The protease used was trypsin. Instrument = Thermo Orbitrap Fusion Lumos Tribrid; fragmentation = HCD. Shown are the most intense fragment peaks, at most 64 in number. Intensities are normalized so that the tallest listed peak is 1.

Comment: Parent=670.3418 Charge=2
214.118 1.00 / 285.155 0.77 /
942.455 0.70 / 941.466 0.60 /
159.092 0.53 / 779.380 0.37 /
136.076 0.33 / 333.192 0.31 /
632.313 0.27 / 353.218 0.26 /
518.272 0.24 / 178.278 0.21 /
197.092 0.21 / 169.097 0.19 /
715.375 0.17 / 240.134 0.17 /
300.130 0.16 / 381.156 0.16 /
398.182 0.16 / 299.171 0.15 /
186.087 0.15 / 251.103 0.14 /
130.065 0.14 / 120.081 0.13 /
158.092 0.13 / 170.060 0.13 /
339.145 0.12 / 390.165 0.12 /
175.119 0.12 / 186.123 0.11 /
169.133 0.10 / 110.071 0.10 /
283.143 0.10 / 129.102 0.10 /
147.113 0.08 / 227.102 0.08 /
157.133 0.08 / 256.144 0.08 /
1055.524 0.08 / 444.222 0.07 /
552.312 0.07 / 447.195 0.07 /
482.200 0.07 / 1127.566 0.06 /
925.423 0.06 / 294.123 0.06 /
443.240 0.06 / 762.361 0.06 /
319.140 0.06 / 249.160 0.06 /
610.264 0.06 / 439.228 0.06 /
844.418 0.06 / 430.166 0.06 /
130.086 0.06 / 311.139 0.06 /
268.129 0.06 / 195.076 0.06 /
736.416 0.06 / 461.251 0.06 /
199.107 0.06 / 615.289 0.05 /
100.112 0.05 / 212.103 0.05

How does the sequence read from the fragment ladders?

Given a precursor m/z of 670.3418 and a charge of 2+, the neutral mass equals 1338.669 Da.

Beginning at water plus a proton (19.018), read the y ions from the C-terminus:
y1 147.113: +128.095 = K
y2 333.192: +186.079 = W
y3 461.251: +128.059 = Q
y4 518.272: +57.021 = G
y5 632.313: +114.041 = N
y6 779.380: +147.067 = F
y8 1055.524: +276.144 = possibly L/I + Y (order not shown)
Gap between the last y ion and the whole peptide (MH+): 284.15 = possibly Q + R (order not shown)

Series: b; read from: N-terminus; start: a proton (1.007):
b2 214.118: +213.111 = possibly G + R, or N + V (order not shown)
b3 285.155: +71.037 = A

So far the sequence reads (213.111 Da)A(276.144 Da)FNGQWK, with masses in place of the unread parts.

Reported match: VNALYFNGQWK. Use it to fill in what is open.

213.111 = VN (calculated 213.111)
276.144 = LY (calculated 276.147)
The whole peptide comes to 1338.672 Da, against 1338.669 measured.

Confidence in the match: confident
Interpreted peaks:
ion	m/z
Imm-F	120.081
y(1)-H2O	129.102
y(1)-NH3	130.086
Imm-Y	136.076
y(1)	147.113
internal NA-CO	158.092
Imm-W	159.092
internal NA	186.087
a(2)	186.123
b(2)-NH3	197.092
b(2)	214.118
b(3)-NH3	268.129
internal YF-CO	283.143
b(3)	285.155
internal NAL	299.171
internal NGQ	300.130
internal YF	311.139
internal FNG	319.140
y(2)	333.192
y(3)-H2O	443.240
y(3)-NH3	444.222
internal FNGQ	447.195
y(3)	461.251
internal YFNG	482.200
y(4)	518.272
y(5)-NH3	615.289
y(5)	632.313
y(6)-NH3	762.361
y(6)	779.380
y(7)-NH3	925.423
y(8)	1055.524